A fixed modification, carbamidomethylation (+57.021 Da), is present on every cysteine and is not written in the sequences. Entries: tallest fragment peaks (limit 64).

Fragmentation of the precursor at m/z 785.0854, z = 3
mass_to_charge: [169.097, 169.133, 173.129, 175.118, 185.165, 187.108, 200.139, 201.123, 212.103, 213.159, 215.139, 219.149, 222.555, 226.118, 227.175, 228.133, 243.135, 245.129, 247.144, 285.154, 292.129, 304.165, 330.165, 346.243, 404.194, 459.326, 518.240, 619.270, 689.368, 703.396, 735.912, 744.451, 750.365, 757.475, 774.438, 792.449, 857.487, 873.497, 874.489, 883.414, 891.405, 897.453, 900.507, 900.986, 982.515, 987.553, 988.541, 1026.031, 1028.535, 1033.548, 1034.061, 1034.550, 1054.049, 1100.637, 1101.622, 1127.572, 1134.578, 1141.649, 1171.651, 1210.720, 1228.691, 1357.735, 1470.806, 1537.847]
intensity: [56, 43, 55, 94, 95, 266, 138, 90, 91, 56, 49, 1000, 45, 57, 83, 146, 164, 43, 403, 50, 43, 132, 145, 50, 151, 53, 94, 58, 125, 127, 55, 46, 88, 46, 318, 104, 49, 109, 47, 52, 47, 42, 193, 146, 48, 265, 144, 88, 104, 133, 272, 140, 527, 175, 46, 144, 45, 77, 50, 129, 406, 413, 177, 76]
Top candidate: VFGSYSELIEGALNVAEDIAKK (confidence 0.90)
Modifications: none; Molecular formula: C106H169N25O35; Monoisotopic mass: 2352.2213 Da; Matched intensity: 63%; Backbone bonds with an ion: 16 of 21; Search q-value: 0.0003; Organism: Psylliodes chrysocephalus; Residues whose order the peaks leave open: S4-Y5, S6-E7, E17-D18, A20-K22
Interpreted peaks: y3 (346.243) | y4 (459.326) | y6 (703.396) | y7 (774.438) | y8 (873.497) | y9 (987.553) | y10 (1100.637) | y11 (1171.651) | y12 (1228.691) | y13 (1357.735) | y14 (1470.806) | y14++ (735.912) | y15++ (792.449) | y17++ (900.507) | y20++ (1054.049) | y21++ (1127.572) | b2 (247.144) | b3 (304.165) | b8 (883.414) | a2 (219.149) | int. AK (200.139) | int. EL-CO (215.139) | int. LI (227.175) | int. LN (228.133) | int. EL (243.135) | int. NVA (285.154) | int. FGS (292.129) | int. SEL (330.165)

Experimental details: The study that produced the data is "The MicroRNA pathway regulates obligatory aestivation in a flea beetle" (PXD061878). This sample is of Psylliodes chrysocephalus origin. The sample: material: whole body, adult females (pool of 4). The proteins were cleaved with trypsin. Spectra were acquired by HCD fragmentation; the instrument was Q Exactive.